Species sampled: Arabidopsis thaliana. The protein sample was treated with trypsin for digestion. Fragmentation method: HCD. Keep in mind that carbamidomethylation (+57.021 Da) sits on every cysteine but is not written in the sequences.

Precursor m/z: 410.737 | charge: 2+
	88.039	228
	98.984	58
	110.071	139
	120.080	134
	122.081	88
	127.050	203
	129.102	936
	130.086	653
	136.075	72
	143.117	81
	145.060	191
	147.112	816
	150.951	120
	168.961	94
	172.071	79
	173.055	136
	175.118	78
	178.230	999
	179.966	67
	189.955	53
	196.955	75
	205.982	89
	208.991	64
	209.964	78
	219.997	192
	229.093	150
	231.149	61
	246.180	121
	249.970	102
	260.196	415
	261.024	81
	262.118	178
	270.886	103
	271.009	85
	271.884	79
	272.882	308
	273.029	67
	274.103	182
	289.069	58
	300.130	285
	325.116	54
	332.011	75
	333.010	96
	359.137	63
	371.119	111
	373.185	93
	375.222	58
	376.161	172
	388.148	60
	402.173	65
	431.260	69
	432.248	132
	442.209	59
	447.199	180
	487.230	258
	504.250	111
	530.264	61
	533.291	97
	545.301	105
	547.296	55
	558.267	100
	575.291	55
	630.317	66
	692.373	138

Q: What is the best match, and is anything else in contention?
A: KFNNAVK
Confidence: 0.99

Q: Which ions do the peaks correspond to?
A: F immonium 120.080; y1-18 129.102; y1-17 130.086; y1 147.112; y2 246.180; internal NNA 300.130; b3-17 373.185; internal FNN 376.161; y4 431.260; internal FNNA 447.199; b4-17 487.230; b4 504.250; y5 545.301; a5 547.296; b5-17 558.267; b5 575.291; y6 692.373

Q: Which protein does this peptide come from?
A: Probable transcription factor At4g00130 (At4g00130, Q1PED2), residues 53 to 59; number of other genes with the same peptide: 4.

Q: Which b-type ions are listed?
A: b4 and b5.

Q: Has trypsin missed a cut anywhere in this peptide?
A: Count: 1. Location: after K1.